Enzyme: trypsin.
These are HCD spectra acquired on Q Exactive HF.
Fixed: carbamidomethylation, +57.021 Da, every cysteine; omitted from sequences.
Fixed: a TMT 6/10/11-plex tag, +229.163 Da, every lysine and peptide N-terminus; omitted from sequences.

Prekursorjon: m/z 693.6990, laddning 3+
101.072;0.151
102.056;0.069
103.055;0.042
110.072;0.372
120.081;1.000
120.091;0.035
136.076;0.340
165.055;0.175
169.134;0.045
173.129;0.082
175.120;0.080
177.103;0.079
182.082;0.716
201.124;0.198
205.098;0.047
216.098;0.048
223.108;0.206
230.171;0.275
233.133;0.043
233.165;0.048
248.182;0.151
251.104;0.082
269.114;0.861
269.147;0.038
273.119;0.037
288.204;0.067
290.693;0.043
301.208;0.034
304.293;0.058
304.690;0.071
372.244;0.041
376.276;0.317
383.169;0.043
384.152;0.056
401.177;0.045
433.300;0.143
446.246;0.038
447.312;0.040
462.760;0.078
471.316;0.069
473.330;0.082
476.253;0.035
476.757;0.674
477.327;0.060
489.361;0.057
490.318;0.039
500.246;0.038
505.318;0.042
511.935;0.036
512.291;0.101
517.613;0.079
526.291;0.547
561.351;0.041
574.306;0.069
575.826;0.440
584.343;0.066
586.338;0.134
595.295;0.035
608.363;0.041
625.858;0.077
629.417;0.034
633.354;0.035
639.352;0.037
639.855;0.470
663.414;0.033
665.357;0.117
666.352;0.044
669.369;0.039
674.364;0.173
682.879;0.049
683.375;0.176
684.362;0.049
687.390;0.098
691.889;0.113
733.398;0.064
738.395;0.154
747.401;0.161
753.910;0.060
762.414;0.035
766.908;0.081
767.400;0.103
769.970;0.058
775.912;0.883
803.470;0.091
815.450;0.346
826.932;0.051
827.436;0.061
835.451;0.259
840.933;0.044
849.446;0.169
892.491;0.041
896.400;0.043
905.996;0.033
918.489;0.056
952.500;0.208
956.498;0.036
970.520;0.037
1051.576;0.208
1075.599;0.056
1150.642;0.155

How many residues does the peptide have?
16 residues long.

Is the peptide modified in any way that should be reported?
No modifications to list.

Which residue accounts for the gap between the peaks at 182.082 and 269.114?
It works out to 87.032, which fits serine (S) (residue mass 87.032).

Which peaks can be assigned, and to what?
- immonium Q, 101.072
- immonium E, 102.056
- immonium H, 110.072
- immonium F, 120.081
- immonium Y, 136.076
- internal-IS-CO, 173.129
- internal-GF-CO, 177.103
- y1, 182.082
- internal-IS, 201.124
- internal-GF, 205.098
- internal-QS, 216.098
- tag ion, 230.171
- y2-H2O, 251.104
- y2, 269.114
- internal-SQG, 273.119
- internal-QSQG, 401.177
- b2, 446.246
- b6++, 476.757
- b7++, 526.291
- b3, 574.306
- b8++, 575.826
- b9++, 639.855
- b10-H2O++, 674.364
- b10++, 683.375
- b4, 687.390
- b11-H2O++, 738.395
- b11++, 747.401
- b12-H2O++, 766.908
- b12-NH3++, 767.400
- b12++, 775.912
- b5, 815.450
- b13-NH3++, 840.933
- b13++, 849.446
- b14++, 905.996
- b6, 952.500
- b7, 1051.576
- b8, 1150.642

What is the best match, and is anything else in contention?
{"SEQLQHVVQSQGFISY": "99%"}

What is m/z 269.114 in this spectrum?
The peak at m/z 269.114 is the ion y2, which here means the last 2 residues (SY), charge 1+.

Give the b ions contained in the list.
b2, b3, b4, b5, b6, b7, b8, b9, b10, b11, b12, b13 and b14.